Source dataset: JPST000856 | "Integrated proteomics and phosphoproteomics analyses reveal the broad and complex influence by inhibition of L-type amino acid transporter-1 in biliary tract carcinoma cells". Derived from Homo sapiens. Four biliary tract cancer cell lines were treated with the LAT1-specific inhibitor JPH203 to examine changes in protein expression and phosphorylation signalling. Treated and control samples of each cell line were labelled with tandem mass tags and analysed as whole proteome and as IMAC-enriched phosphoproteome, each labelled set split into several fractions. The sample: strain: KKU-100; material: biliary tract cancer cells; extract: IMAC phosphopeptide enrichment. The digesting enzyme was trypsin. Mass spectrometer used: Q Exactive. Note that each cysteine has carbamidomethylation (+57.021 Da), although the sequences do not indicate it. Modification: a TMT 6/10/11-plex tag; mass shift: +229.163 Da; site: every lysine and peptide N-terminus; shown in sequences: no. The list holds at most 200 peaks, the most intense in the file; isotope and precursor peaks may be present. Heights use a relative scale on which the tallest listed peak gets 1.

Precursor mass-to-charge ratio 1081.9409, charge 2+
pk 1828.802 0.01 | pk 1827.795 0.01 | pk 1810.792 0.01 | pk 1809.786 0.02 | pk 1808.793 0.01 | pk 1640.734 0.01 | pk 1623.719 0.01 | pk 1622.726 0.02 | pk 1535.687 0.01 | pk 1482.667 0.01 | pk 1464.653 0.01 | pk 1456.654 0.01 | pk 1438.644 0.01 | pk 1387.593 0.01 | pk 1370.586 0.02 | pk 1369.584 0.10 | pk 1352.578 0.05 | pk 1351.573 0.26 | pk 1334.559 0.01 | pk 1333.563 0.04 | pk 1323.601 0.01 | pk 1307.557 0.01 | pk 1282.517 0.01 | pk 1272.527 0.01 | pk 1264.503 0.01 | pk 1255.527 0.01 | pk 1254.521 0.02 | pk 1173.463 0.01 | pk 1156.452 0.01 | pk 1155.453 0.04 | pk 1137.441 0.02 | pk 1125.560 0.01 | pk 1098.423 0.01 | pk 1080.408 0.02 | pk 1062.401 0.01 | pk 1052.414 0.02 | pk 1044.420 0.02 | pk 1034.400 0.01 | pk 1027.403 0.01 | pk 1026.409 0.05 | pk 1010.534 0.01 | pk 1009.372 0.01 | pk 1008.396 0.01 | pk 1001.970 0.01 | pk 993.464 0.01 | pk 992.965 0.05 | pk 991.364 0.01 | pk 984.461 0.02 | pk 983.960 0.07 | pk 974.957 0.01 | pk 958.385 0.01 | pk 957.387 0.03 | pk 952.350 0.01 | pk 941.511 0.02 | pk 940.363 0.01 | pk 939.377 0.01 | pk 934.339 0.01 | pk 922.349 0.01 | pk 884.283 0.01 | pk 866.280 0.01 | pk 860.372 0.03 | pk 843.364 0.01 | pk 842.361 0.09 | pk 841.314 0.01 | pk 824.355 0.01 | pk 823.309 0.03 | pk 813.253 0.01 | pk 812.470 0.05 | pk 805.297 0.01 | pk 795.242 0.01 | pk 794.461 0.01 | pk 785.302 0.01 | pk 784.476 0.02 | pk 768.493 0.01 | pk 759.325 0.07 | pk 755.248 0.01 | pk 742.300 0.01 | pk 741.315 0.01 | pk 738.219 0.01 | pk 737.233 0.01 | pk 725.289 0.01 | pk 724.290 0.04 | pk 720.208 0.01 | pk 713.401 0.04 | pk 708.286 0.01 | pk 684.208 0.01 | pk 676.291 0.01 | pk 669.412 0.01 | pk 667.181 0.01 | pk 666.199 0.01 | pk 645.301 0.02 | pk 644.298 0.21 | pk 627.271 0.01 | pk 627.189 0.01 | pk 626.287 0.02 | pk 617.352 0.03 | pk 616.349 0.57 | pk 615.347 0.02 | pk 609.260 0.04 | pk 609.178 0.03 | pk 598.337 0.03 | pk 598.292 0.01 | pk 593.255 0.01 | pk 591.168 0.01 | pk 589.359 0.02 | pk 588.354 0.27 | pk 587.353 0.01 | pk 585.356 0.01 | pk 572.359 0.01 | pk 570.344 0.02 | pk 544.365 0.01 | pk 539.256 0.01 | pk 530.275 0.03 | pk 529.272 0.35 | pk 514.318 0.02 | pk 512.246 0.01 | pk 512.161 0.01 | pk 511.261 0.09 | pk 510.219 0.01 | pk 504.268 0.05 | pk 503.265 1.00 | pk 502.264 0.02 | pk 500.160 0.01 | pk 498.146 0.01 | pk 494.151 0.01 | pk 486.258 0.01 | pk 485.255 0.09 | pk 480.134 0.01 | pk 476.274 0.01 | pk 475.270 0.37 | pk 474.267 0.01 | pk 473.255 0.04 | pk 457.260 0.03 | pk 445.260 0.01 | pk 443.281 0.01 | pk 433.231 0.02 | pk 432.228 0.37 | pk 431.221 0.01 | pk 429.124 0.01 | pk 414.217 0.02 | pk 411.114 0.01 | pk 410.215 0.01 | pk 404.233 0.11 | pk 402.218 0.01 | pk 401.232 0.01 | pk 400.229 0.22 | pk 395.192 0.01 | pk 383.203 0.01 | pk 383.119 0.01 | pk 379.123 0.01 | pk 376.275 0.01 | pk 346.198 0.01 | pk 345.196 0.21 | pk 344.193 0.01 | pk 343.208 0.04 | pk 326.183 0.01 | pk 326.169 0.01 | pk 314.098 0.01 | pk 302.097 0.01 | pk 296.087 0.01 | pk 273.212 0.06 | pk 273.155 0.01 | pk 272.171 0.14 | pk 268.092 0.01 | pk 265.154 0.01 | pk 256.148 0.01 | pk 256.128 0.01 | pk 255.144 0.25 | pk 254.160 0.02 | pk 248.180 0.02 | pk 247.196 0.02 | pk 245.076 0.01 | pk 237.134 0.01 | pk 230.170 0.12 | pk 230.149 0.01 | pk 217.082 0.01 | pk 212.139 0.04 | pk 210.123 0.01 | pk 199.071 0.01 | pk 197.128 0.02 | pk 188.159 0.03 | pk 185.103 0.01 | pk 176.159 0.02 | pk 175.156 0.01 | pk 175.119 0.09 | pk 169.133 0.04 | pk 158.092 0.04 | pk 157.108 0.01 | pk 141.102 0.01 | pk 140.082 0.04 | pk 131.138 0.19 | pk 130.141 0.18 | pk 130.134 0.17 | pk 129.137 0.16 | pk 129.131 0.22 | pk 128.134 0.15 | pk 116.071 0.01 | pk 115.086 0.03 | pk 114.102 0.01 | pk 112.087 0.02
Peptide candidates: {"DSAIPVES(+79.97)DT(+79.97)DDEGAPR": "very high, 99%"}
Modified residues: phosphorylation on S8 and phosphorylation on T10
Chemical formula: C79[13C]4H134N21[15N]O41P2
Calculated monoisotopic mass: 2161.8657 Da
Precursor mass error: +0.7 ppm
Explained intensity: 75%
Protein's organism: Homo sapiens
Precursor neutral mass: 2161.867 Da
Residues whose order the peaks leave open: S8-T10
Fragment assignments:
ion	m/z
b3	503.265
b4	616.349
b2	432.228
a3	475.270
y5	529.272
a4	588.354
y2-NH3	255.144
y4	400.229
tag reporter	129.131
b1	345.196
y6	644.298
tag reporter	131.138
tag reporter	130.141
tag reporter	130.134
tag reporter	129.137
tag reporter	128.134
y2	272.171
cleaved tag	230.170
a2	404.233
b3-H2O	485.255
y8-H3PO4	842.361
y1	175.119
y5-H2O	511.261
y7	759.325
b6	812.470
b3 isotope	504.268
int(PV-CO)	169.133
y1-NH3	158.092
b5	713.401
y3	343.208
b4-H2O	598.337
b4 isotope	617.352
y9-H3PO4	957.387
y5 isotope	530.275
imm(R-NH3)	112.087
int(PV)	197.128
b2-H2O	414.217
b7	941.511
y6-H2O	626.287
b2 isotope	433.231
a6	784.476
a4 isotope	589.359
y2-H2O	254.160
y6 isotope	645.301
a3 isotope	476.274
y6-NH3	627.271
y7-NH3	742.300
y4 isotope	401.232
int(DEG)	302.097
b9-H3PO4	1125.560
y3-NH3	326.183
y8-H3PO4 isotope	843.364
int(PVE)	326.169
y7-H2O	741.315
int(DE)	245.076
y2-NH3 isotope	256.148
y5-NH3	512.246
y1-H2O	157.108
y4-NH3	383.203
b6-H2O	794.461
b3-H2O isotope	486.258
y9-H3PO4 isotope	958.385
b8-H3PO4	1010.534
b1 isotope	346.198
int(DE-CO)	217.082